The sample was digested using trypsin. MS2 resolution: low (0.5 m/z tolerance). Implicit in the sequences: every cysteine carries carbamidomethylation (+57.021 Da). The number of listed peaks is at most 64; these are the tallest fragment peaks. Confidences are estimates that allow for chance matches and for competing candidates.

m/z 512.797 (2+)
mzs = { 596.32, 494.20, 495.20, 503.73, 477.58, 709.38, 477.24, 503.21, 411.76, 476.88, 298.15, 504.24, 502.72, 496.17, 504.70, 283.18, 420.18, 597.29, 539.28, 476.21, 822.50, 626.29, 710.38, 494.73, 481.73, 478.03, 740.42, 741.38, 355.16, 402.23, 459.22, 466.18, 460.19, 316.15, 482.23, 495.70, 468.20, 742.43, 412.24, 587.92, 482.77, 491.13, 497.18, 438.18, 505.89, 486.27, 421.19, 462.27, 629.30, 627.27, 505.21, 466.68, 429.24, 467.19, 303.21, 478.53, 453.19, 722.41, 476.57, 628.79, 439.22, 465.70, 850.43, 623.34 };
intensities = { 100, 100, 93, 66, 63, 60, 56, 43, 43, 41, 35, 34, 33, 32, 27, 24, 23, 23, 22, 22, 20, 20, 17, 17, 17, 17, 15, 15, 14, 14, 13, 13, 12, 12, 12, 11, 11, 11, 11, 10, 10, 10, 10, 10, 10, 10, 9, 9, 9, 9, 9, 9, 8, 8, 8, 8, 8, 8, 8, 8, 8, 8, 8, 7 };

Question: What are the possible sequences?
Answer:
* TTILGHVQR [very strong]

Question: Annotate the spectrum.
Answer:
- 303.21: y2
- 402.23: y3
- 539.28: y4
- 596.32: y5
- 709.38: y6
- 822.50: y7
- 411.76: y7++
- 462.27: y8++
- 316.15: b3
- 429.24: b4
- 486.27: b5
- 623.34: b6
- 722.41: b7
- 850.43: b8
- 298.15: b3-H2O
- 468.20: b5-H2O
- 503.73: parent-H2O++
- 597.29: y5 isotope
- 710.38: y6 isotope

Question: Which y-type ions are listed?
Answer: y2, y3, y4, y5, y6, y7 and y8.

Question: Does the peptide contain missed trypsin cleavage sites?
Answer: It has none.

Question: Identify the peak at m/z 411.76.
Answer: The ion y7++ accounts for m/z 411.76: the last 7 residues (ILGHVQR), charge 2+.

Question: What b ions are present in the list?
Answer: b3, b4, b5, b6, b7 and b8.